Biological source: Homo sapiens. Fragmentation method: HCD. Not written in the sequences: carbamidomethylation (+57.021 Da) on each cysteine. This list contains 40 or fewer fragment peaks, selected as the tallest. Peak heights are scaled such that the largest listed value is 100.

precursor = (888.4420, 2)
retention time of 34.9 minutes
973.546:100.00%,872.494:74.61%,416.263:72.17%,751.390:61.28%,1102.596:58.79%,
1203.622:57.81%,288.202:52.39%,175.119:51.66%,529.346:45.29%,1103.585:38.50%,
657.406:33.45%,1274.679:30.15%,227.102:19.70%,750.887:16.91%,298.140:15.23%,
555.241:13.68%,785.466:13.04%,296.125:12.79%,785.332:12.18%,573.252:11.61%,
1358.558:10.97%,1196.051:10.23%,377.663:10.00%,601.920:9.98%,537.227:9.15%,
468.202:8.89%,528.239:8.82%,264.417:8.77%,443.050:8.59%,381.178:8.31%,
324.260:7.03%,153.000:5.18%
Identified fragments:
973.546 → y8
872.494 → y7
416.263 → y3
1102.596 → y9
288.202 → y2
175.119 → y1
529.346 → y4
657.406 → y5
1274.679 → y11
227.102 → internal-PE
750.887 → y13²⁺
298.140 → internal-PEA
555.241 → b6-H2O
785.466 → y6
785.332 → b8-H2O
573.252 → b6
Ranked matches:
* TSSPEATETSQQLQLR 0.99
PTMs: none
Calculated mass: 1774.8697 Da
Error: -0.2 ppm
Backbone bonds with an ion: 12 of 15
Order not fixed by the main ion series: T1-S3, P4-E5